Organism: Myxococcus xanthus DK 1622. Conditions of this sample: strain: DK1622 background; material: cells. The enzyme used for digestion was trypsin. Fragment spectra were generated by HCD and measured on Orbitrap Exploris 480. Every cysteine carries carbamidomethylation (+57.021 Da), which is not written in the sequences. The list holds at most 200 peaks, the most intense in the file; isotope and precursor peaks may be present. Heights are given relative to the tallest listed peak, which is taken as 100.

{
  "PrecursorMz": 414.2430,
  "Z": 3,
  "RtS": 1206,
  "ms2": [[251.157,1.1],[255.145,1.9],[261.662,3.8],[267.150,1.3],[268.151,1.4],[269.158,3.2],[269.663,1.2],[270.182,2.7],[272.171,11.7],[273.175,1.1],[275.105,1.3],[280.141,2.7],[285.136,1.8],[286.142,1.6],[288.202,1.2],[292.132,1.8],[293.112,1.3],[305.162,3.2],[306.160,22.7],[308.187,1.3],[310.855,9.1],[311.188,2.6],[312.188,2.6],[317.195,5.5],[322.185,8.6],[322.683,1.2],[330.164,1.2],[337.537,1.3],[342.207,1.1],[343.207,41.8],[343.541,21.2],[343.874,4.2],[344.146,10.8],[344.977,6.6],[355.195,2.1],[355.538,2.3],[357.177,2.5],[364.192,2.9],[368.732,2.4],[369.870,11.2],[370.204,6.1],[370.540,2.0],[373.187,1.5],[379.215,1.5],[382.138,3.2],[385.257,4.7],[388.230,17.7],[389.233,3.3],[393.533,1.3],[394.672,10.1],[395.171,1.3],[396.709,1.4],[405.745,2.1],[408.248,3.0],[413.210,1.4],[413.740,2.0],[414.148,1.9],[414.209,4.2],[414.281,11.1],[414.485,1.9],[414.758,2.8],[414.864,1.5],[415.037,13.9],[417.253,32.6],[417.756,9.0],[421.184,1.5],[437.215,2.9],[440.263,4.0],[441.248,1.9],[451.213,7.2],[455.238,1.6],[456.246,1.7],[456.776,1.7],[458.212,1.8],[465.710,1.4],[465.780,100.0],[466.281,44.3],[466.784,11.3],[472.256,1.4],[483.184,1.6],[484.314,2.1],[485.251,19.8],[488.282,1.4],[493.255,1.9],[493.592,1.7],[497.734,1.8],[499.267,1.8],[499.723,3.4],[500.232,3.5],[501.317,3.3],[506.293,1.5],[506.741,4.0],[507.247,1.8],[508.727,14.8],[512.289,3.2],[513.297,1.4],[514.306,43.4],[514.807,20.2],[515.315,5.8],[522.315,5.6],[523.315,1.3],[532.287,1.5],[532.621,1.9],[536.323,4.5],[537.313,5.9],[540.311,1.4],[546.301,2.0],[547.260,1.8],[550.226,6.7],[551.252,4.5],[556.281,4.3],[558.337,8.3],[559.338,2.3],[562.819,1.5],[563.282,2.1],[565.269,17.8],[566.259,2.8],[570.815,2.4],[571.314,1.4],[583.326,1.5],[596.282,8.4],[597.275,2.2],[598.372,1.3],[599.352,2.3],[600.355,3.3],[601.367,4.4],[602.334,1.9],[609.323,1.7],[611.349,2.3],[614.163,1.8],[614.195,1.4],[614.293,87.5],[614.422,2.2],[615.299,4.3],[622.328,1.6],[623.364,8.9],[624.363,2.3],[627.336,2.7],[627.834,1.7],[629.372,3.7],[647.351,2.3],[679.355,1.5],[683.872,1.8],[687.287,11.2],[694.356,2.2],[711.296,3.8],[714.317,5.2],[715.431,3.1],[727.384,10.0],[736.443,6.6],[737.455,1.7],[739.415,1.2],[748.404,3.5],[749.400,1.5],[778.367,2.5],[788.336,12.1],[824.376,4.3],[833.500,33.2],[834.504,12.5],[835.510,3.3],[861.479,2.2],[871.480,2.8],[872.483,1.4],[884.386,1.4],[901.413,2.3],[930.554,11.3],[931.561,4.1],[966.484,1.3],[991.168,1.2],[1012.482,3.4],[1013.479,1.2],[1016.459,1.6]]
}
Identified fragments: 272.171 -> y2+ +PR, 385.257 -> y3+ +L, 522.315 -> y4+ +H, 261.662 -> y4++, 623.364 -> y5+ +T, 312.188 -> y5++, 736.443 -> y6+ +L, 368.732 -> y6++, 833.500 -> y7+ +P, 417.253 -> y7++, 930.554 -> y8+ +P, 465.780 -> y8++, 310.855 -> y8+++, 514.306 -> y9++ +P, 343.207 -> y9+++, 255.145 -> y2-NH3+, 456.776 -> y8-H2O++, 562.819 -> y10-NH3++, 600.355 -> b6-H2O+, 546.301 -> int(PPLTH), 273.175 -> y2+ M+1, 311.188 -> y8+++ M+1, 343.541 -> y9+++ M+1, 343.874 -> y9+++ M+2, 417.756 -> y7++ M+1, 466.281 -> y8++ M+1, 466.784 -> y8++ M+2, 514.807 -> y9++ M+1, 523.315 -> y4+ M+1, 624.363 -> y5+ M+1, 834.504 -> y7+ M+1, 835.510 -> y7+ M+2, 931.561 -> y8+ M+1
Proposed peptides:
1. VNPPPLTHLPR: 99%
Modifications: none | Formula: C57H93N17O14 | Mass error: -1.3 ppm | Intensity explained: 44% | Source protein: Serine/threonine-protein kinase pkn6 (pkn6, P54738) | Location: 514-524 | Precursor neutral mass: 1239.707 Da | Residues whose order the peaks leave open: V1-N2, P10-R11